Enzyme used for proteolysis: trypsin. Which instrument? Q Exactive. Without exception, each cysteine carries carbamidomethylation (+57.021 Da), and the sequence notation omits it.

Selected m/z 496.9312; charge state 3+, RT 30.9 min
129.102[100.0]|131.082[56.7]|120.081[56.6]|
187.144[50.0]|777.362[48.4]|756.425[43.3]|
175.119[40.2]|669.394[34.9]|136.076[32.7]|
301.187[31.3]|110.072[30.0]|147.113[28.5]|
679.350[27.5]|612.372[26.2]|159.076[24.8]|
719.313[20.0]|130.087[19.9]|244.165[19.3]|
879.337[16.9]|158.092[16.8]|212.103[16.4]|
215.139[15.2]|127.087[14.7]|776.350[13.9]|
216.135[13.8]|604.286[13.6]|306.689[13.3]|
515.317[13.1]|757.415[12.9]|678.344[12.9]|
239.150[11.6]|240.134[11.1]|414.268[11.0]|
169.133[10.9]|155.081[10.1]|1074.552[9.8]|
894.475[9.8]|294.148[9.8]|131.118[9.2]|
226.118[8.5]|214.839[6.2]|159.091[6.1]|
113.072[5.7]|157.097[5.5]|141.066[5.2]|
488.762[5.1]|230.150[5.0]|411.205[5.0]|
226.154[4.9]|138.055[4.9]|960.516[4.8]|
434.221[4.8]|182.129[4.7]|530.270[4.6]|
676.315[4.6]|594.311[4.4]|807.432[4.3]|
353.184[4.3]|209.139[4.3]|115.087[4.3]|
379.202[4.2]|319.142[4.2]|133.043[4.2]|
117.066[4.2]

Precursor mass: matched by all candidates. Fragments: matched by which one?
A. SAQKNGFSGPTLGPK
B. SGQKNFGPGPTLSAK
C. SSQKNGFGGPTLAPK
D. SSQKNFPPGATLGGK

Select A (SAQKNGFSGPTLGPK). b and y ions matched to peaks: 12 for A, 1 for B, 2 for C and 2 for D.

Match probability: 99%
Labelled peaks: immonium F = 120.081 | y1-H2O = 129.102 | y1-NH3 = 130.087 | a2 = 131.082 | b2-H2O = 141.066 | y1 = 147.113 | b2 = 159.076 | y2-H2O = 226.154 | y2 = 244.165 | y3 = 301.187 | y6(2+) = 306.689 | NGF internal = 319.142 | y4 = 414.268 | y5 = 515.317 | y6 = 612.372 | y7 = 669.394 | y8 = 756.425 | y10 = 960.516 | y11 = 1074.552